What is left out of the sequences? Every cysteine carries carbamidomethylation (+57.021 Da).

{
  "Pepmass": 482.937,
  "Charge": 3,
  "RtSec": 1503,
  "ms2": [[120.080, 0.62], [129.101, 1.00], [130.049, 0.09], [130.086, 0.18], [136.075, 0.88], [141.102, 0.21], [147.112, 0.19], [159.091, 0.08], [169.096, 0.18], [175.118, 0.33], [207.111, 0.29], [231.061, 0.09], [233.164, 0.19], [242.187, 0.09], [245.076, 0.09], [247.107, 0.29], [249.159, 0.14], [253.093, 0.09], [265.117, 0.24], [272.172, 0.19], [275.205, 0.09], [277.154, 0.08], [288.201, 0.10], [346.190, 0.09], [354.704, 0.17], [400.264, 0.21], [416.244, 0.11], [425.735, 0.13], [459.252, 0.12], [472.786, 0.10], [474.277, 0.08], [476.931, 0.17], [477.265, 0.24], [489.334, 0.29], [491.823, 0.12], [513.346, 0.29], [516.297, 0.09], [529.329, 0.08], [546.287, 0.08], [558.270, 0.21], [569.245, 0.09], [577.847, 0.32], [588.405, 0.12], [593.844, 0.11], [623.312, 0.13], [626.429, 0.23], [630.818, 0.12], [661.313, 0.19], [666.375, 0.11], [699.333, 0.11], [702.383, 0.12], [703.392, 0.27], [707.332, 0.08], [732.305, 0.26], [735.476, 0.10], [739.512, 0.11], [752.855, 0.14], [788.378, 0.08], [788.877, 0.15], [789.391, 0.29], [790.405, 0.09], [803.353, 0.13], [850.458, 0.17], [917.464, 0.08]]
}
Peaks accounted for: 136.075 -> imm(Y), 175.118 -> y1, 577.847 -> y10²⁺, 513.346 -> y4, 265.117 -> a2, 477.265 -> precursor-NH3³⁺, 626.429 -> y5, 400.264 -> y3, 272.172 -> y2, 476.931 -> precursor-H2O³⁺, 803.353 -> b7-H2O, 491.823 -> y8²⁺, 739.512 -> y6
Possible sequences:
1. EYGDDKILIKPR: 99%
Mods: none | Theoretical neutral mass: 1445.7878 Da | Share of listed intensity explained: 29% | Backbone bonds with an ion: 8 of 11 | Protein match: Dolichol-phosphate mannosyltransferase subunit 1 (dpm-1, Q9TYJ7) | Measured neutral mass: 1445.789 Da

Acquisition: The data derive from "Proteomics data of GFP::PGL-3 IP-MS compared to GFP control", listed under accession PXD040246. The biological material was derived from Caenorhabditis elegans. Experimental condition: material: embryos; treatment: heat stress (26 °C); extract: GFP-Trap immunoprecipitation. Digested with trypsin. Note that the data were acquired on Orbitrap Exploris 480 with HCD fragmentation.